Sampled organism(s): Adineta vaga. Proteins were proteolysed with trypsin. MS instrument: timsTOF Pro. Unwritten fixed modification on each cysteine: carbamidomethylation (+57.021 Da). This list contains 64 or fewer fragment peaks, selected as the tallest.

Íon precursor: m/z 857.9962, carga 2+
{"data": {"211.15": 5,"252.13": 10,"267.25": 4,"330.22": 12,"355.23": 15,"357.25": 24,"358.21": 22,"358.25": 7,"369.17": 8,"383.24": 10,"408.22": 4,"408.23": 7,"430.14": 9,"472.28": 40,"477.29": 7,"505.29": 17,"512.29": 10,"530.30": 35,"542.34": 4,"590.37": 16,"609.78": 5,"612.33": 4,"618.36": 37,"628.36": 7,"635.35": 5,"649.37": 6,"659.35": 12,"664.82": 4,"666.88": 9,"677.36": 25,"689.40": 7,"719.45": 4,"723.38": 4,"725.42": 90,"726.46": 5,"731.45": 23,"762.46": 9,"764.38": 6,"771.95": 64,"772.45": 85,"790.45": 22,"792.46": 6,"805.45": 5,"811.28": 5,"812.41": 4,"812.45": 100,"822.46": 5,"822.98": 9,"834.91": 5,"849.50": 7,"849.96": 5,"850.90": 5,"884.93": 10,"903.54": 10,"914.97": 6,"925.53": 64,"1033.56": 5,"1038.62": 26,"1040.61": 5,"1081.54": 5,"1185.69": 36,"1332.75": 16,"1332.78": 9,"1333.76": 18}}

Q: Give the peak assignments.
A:
y3	357.25
y4	472.28
y6	628.36
y7	725.42
y8	812.45
y9	925.53
y10	1038.62
y11	1185.69
y12	1332.75
y12++	666.88
y14++	771.95
b5	530.30
b6	677.36
b7	790.45
b8	903.54
b3-H2O	252.13
b5-H2O	512.29
b6-H2O	659.35
b7-H2O	772.45
a6	649.37
a7	762.46
internal PIF	358.21
internal PGVD	369.17
internal IFF	408.23
internal PIFFI	618.36
y12 iso1	1333.76

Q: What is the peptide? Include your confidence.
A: ATPIFFILSPGVDPLK [firm]